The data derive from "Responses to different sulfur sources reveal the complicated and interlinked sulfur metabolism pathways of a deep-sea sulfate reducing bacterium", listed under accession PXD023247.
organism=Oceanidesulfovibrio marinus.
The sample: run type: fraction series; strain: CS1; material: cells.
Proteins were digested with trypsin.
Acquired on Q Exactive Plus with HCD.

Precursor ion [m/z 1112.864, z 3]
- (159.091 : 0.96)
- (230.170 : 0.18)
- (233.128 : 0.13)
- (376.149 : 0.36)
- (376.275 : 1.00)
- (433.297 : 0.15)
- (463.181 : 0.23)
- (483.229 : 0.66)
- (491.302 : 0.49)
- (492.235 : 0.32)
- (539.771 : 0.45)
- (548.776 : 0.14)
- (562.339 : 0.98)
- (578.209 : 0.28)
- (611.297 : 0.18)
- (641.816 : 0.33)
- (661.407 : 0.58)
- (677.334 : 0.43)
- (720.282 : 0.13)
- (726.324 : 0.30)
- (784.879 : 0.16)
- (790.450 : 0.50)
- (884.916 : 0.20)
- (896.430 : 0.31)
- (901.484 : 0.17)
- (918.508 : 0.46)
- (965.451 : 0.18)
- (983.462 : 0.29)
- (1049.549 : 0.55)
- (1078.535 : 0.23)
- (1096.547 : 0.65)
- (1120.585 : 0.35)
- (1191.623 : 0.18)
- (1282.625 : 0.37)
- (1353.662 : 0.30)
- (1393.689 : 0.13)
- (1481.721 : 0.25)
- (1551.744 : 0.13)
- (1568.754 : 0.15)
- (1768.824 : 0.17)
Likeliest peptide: [+229.1629]-HEDDGLSLWAQSPYDSDAAMQEVADK[+229.1629]
How sure: very high
Calculated mass: 3335.5658 Da
Protein match: HIT family protein (DQK91_03775, A0A6P1ZLZ5)
Precursor neutral mass: 3335.570 Da
Peak identities: 376.275 (y1), 562.339 (y3), 159.091 (Imm-W), 483.229 (b7-H2O++), 1096.547 (b8), 661.407 (y4), 1049.549 (y7), 790.450 (y5), 491.302 (y2), 918.508 (y6), 539.771 (b8-H2O++), 677.334 (b10++), 1282.625 (b9), 376.149 (PYD internal), 1120.585 (y8), 641.816 (b9++), 492.235 (b7++), 896.430 (b6), 1353.662 (b10), 726.324 (b4), 983.462 (b7), 578.209 (PYDSD internal), 1481.721 (b11), 463.181 (SPYD internal), 1078.535 (b8-H2O), 884.916 (y14++), 230.170 (cleaved tag), 1191.623 (y9), 965.451 (b7-H2O), 611.297 (b3), 1768.824 (y14), 901.484 (y6-NH3), 784.879 (b12++), 1568.754 (b12), 548.776 (b8++), 1393.689 (y11)